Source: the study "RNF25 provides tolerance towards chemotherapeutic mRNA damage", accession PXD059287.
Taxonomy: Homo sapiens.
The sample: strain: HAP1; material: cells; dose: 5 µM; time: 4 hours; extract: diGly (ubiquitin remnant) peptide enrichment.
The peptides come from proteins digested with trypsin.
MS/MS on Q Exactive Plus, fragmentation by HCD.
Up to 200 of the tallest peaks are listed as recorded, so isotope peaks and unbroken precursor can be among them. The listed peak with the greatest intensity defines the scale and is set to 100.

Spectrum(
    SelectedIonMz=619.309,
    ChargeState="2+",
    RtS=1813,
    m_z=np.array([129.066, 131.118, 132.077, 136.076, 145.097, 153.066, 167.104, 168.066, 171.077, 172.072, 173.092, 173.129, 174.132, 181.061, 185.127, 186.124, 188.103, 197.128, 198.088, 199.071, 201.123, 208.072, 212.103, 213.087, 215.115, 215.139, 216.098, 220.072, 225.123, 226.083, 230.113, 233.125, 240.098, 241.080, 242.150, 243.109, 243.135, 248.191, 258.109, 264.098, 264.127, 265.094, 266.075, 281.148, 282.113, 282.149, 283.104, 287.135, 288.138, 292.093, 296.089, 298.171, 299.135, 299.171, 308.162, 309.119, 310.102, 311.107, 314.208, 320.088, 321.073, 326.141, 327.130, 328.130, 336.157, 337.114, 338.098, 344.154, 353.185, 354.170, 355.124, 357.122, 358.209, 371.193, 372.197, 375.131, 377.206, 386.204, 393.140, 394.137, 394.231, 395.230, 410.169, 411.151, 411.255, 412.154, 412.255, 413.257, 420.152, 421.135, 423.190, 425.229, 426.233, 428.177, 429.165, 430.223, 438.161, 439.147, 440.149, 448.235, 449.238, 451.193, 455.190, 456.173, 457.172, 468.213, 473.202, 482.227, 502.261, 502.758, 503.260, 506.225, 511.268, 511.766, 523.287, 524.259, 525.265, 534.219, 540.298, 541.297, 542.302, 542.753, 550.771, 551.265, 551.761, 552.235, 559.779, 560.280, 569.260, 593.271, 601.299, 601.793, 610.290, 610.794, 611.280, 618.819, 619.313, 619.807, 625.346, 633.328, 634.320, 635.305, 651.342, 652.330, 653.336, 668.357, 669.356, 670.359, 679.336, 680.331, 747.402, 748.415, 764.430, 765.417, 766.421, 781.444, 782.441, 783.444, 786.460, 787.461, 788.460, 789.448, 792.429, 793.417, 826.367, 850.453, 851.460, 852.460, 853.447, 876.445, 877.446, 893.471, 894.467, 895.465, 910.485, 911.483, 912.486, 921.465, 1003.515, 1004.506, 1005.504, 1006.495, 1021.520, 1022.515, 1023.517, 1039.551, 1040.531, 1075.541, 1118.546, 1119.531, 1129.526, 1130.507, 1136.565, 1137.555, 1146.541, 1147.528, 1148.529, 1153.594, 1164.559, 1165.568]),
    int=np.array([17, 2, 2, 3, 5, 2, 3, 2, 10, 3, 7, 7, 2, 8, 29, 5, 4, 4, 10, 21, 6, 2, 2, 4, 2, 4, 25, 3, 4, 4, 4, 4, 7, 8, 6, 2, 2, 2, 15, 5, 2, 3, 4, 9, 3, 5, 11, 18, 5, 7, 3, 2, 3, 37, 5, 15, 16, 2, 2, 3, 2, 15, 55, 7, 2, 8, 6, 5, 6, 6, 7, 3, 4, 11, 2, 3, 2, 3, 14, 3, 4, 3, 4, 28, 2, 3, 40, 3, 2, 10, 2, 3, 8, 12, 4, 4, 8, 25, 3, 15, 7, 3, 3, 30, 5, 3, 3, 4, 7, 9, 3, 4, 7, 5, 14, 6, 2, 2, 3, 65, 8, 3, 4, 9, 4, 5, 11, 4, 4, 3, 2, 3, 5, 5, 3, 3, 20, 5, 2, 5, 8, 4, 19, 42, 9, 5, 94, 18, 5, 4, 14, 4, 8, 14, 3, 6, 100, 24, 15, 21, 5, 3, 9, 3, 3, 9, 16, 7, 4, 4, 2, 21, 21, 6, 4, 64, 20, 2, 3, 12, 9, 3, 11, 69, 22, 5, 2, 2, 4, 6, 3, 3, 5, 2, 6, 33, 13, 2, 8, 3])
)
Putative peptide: ESQEGR[Label:13C(6)15N(4)]EVQR[Label:13C(6)15N(4)] (99%)
PTMs: a heavy SILAC label on R6 and a heavy SILAC label on R10; Chemical formula: C35[13C]12H80N10[15N]8O20; Theoretical neutral mass: 1236.5962 Da; Share of listed intensity explained: 22%; Cleavages seen: 6 of 9; From protein: Rootletin (CROCC, Q5TZA2); Protein positions: 1186-1195; Species: Homo sapiens; Residues whose order the peaks leave open: E1-S2, G5-R6, V8-Q9
Annotated peaks: 185.13 is y1 | 199.07 is b2-H2O | 327.13 is b3-H2O | 328.13 is b3-H2O 13C | 395.23 is internal R[Label:13C(6)15N(4)]EV | 412.26 is y3 | 413.26 is y3 13C | 456.17 is b4-H2O | 457.17 is b4-H2O 13C | 482.23 is internal EGR[Label:13C(6)15N(4)]E | 502.26 is y8-H2O++ | 502.76 is y8-NH3++ | 503.26 is y8-NH3++ 13C | 511.27 is y8++ | 511.77 is y8++ 13C | 523.29 is y4-H2O | 541.30 is y4 | 542.30 is y4 13C | 610.79 is precursor-NH3++ | 747.40 is y6-NH3 | 764.43 is y6 | 876.45 is y7-NH3 | 877.45 is y7-NH3 13C | 893.47 is y7 | 894.47 is y7 13C | 895.47 is y7 13C2 | 1003.52 is y8-H2O | 1004.51 is y8-NH3 | 1005.50 is y8-NH3 13C